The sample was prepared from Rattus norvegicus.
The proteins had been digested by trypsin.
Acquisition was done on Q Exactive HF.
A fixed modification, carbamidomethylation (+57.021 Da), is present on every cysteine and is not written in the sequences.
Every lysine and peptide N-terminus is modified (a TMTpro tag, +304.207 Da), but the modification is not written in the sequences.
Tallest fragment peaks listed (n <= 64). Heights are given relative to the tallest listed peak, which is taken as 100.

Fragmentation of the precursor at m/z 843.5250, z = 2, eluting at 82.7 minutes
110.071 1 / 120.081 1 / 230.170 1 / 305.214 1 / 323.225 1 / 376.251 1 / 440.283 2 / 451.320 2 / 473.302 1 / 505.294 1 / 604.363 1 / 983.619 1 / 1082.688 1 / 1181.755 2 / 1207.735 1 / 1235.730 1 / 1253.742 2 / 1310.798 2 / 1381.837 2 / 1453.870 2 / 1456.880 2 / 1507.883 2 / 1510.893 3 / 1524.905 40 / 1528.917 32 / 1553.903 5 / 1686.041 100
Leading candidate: unassigned
Precursor neutral mass: 1685.035 Da